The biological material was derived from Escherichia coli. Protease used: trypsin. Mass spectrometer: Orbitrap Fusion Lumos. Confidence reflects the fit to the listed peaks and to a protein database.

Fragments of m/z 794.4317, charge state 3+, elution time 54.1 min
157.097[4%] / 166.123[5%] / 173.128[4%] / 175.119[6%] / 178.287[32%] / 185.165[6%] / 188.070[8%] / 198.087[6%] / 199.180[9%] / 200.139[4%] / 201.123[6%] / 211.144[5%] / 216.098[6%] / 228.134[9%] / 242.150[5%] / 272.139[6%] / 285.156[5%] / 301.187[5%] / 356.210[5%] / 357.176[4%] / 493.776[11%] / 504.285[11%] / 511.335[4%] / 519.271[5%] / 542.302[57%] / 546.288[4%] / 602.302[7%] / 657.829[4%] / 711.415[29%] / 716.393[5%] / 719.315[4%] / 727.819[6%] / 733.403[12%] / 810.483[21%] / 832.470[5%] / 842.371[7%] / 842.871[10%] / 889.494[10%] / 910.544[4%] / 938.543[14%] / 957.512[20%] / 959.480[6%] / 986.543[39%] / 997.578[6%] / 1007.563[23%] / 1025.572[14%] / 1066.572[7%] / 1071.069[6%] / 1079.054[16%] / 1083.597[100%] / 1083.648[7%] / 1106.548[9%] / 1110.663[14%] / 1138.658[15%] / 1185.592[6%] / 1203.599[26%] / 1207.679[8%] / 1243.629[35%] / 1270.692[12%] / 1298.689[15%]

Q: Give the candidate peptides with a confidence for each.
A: RQLLAEVQSIC(cam)PPGVTIMNVR (99%)

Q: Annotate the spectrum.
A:
ion	m/z
y10	1083.597
y10²⁺	542.302
y9	986.543
y11	1243.629
b6	711.415
b9-H2O	1007.563
b7	810.483
b11	1298.689
b10	1138.658
b8	938.543
a10	1110.663
b9	1025.572
a11	1270.692
y6	733.403
y9²⁺	493.776
b9-H2O²⁺	504.285
y8	889.494
int(VQ)	228.134
y10-NH3	1066.572
a9	997.578
int(QS-H2O)	198.087
int(QS)	216.098
y1	175.119
int(SI)	201.123
y4	519.271
int(QL)	242.150
b6²⁺	356.210
y7	832.470
a8	910.544
int(EVQ)	357.176
int(GV)	157.097
b4	511.335
int(SI-CO)	173.128
int(VQ-CO)	200.139

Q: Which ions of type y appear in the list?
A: y1, y4, y6, y7, y8, y9, y10 and y11.